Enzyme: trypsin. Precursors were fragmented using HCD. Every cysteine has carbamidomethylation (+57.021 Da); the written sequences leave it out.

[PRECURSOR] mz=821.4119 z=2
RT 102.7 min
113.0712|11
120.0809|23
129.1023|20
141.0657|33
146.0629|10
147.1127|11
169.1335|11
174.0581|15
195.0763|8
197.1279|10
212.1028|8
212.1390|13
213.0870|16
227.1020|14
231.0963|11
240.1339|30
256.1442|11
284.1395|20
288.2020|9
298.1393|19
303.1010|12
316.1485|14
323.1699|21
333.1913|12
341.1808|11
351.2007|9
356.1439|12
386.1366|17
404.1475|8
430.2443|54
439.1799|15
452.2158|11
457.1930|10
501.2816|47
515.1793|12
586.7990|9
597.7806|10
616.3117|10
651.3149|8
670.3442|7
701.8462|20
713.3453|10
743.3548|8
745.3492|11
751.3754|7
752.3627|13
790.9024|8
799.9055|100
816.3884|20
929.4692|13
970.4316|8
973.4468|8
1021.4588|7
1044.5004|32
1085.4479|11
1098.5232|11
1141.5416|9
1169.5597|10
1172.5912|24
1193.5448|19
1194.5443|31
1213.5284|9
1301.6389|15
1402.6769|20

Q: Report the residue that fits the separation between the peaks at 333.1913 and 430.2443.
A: Subtraction gives 97.0530, which matches the residue mass of proline (P) (97.0528).

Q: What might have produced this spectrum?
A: [Carbamyl]-PVTEKDLAEDAPWK
Conf.: 99%

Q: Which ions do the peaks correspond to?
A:
147.1127 → y1
333.1913 → y2
430.2443 → y3
501.2816 → y4
616.3117 → y5
745.3492 → y6
816.3884 → y7
929.4692 → y8
1044.5004 → y9
1172.5912 → y10
586.7990 → y10++
1301.6389 → y11
651.3149 → y11++
1402.6769 → y12
701.8462 → y12++
751.3754 → y13++
141.0657 → b1
240.1339 → b2
341.1808 → b3
713.3453 → b6
1141.5416 → b10
129.1023 → y1-H2O
323.1699 → b3-H2O
452.2158 → b4-H2O
597.7806 → b11-H2O++
113.0712 → a1
212.1390 → a2
213.0870 → internal TE-H2O
231.0963 → internal TE
256.1442 → internal PW-CO
284.1395 → internal PW

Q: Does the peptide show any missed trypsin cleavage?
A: The missed-cleavage count is 1, with no cut after K5.